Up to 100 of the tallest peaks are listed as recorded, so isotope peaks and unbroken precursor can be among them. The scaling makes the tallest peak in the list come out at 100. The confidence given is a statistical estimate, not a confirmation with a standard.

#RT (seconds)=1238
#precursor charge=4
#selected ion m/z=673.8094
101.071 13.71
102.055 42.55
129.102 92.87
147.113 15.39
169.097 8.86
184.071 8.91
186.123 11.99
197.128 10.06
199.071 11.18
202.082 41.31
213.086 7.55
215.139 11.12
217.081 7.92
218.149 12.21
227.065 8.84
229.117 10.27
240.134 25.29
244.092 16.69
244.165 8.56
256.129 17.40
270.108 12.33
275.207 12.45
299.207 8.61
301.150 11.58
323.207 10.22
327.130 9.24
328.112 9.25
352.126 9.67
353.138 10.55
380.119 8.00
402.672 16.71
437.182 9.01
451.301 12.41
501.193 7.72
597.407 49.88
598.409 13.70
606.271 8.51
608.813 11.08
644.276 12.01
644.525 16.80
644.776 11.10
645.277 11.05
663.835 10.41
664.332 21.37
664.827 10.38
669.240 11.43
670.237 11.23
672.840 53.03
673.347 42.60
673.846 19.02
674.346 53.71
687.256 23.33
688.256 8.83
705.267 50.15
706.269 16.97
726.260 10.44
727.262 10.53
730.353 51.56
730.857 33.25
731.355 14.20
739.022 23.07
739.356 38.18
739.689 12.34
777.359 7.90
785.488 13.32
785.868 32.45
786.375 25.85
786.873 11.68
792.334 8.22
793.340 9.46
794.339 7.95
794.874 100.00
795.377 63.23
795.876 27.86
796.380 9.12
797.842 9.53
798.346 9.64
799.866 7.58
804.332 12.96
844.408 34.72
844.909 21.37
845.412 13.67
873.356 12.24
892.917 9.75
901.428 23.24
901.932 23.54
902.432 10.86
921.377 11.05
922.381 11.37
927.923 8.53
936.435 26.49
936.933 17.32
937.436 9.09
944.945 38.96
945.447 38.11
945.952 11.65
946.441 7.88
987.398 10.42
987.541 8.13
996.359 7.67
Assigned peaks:
ion	m/z
a1	101.071
immonium E	102.055
y1-H2O	129.102
y1	147.113
int(SN-H2O)	184.071
int(DT-H2O)	199.071
int(SN)	202.082
int(DT)	217.081
b2-NH3	227.065
int(VE)	229.117
b2	244.092
y2	275.207
y5^2	299.207
int(VSN)	301.150
int(PPK)	323.207
b3-H2O	327.130
b3-NH3	328.112
int(PPKK)	451.301
b5-H2O	501.193
y5	597.407
y5+i	598.409
y11^2	608.813
y12-H2O^2	663.835
y12-NH3^2	664.332
b7-H2O	687.256
b7-H2O+i	688.256
b7	705.267
b7+i	706.269
y13^2	730.353
y13^2+i	730.857
y13^2+2i	731.355
y7	785.488
y14-H2O^2	785.868
y14-H2O^2+i	786.375
y14-H2O^2+2i	786.873
y14^2	794.874
y14^2+i	795.377
y14^2+2i	795.876
y14^2+3i	796.380
b8	804.332
y15^2	844.408
y15^2+i	844.909
y15^2+2i	845.412
b9-H2O	873.356
y16-NH3^2	892.917
y16^2	901.428
y16^2+i	901.932
y16^2+2i	902.432
y17-NH3^2	936.435
y17-NH3^2+i	936.933
y17-NH3^2+2i	937.436
y17^2	944.945
y17^2+i	945.447
y17^2+2i	945.952
b10-H2O	987.398
y9	987.541
Proposed peptides:
1. QDTSSEGVSNVEDQNDSDSTPPKKK (secure, 99%)
Formula: C107H174N32O49 | Share of listed intensity explained: 66% | Backbone bonds with an ion: 13 of 24 | Neutral mass: 2691.208 Da | Order not shown by the fragments: Q1-D2, T3-G7, D13-Q14, N15-D16, S17-D18, S19-T20, P21-K23

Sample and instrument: Sample species: Homo sapiens. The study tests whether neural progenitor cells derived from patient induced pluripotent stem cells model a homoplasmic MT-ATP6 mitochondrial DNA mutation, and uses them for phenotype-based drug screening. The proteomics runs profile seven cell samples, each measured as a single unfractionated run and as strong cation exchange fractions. Sample conditions: method: strong cation exchange fractionation; extract: strong cation exchange peptide fraction; fraction: SCX fraction 3. The protease used was trypsin. Fragment ions were generated by HCD.